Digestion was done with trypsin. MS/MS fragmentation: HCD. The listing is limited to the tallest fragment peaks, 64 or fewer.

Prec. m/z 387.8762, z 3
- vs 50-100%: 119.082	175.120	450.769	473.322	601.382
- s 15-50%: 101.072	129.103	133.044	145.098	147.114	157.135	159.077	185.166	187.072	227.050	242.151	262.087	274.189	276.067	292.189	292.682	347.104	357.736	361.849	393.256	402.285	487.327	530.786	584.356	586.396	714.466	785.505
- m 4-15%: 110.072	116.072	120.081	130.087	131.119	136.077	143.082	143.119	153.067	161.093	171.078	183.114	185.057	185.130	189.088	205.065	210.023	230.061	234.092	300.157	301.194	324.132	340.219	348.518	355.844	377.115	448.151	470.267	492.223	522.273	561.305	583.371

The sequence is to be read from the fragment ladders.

The precursor, m/z 387.8762 with charge state 3+, has neutral mass 1160.607 Da.

y-ion series, C-terminus onward, starting at 19.018 (water plus a proton):
y1 175.120: +156.102 = R
y2 274.189: +99.069 = V
y3 402.285: +128.096 = K
y4 473.322: +71.037 = A
y5 601.382: +128.060 = Q
y6 714.466: +113.084 = L/I
y7 785.505: +71.039 = A
Taking the last y ion from MH+ leaves 376.11 = a gap, left open

b-ion series, N-terminus onward, starting at 1.007 (a proton):
b2 262.087: +261.080 = a gap consistent with C(+57.02) + T, or M(+15.99) + N
b3 377.115: +115.028 = D
b4 448.151: +71.036 = A

Combined: [261.080 Da]DALQAKVR. These steps give only the mass of each gap. Read L as L or I.

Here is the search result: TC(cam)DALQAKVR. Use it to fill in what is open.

TC(cam) accounts for the 261.080 gap (calc. 261.078).
Its calculated mass is 1160.597 Da, and the precursor gives 1160.607.

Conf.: 0.99
Peak labels: 101.07: Imm-Q, 133.04: Imm-C(cam), 157.14: AL-CO internal, 159.08: DA-CO internal, 175.12: y1, 185.13: AL internal, 187.07: DA internal, 234.09: a2, 242.15: LQ internal, 262.09: b2, 274.19: y2, 276.07: C(cam)D internal, 292.68: y5-NH3 2+, 300.16: DAL internal, 301.19: y5 2+, 347.10: C(cam)DA internal, 357.74: y6 2+, 377.12: b3, 393.26: y7 2+, 402.29: y3, 448.15: b4, 450.77: y8 2+, 473.32: y4, 522.27: y9-NH3 2+, 530.79: y9 2+, 584.36: y5-NH3, 601.38: y5, 714.47: y6, 785.51: y7